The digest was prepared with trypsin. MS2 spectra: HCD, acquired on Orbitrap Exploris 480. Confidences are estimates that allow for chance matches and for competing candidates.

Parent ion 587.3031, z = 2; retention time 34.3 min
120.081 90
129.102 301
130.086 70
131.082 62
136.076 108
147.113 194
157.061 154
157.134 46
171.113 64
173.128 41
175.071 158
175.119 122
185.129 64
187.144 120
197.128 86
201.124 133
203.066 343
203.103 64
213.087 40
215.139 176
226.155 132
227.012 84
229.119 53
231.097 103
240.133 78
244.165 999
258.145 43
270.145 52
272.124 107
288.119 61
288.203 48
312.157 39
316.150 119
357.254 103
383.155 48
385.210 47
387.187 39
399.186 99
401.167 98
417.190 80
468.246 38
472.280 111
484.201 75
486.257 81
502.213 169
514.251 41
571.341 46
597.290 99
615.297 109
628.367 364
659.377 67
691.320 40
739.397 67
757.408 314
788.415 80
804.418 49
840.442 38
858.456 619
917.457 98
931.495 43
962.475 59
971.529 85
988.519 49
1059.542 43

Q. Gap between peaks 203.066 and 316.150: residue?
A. Gap of 113.084 observed, consistent with residue mass 113.084 for leucine or isoleucine (L/I).

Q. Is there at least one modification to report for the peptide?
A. Modifications to report: none.

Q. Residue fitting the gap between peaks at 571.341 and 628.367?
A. With a residue mass of 57.021, glycine (G) matches the gap of 57.026.

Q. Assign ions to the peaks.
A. y1+ +K 147.113, y2+ +P 244.165, y3+ +I 357.254, y4+ +D 472.280, y5+ +V 571.341, y6+ +G 628.367, y7+ +E 757.408, y8+ +T 858.456, b2+ +SD 203.066, b3+ +I 316.150, y1-H2O+ 129.102, y1-NH3+ 130.086, y2-H2O+ 226.155, y7-H2O+ 739.397, y8-H2O+ 840.442, b4-H2O+ 399.186, a2+ 175.071, internal-IT-CO 187.144, internal-IT-H2O 197.128, internal-DI-CO 201.124, internal-TE-CO 203.103, internal-TE-H2O 213.087, internal-IT 215.139, internal-DI 229.119, internal-TE 231.097, internal-GVD 272.124, internal-TEG 288.119, internal-GVDI 385.210, internal-TEGV 387.187, internal-EGVD 401.167

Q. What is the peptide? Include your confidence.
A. SDITEGVDIPK
ID confidence: 0.99

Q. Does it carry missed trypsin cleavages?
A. Missed sites: 0.

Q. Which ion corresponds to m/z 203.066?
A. Peak at m/z 203.066, assigned b2+: the first 2 residues (SD), charge 1+.

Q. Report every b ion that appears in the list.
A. b2 and b3.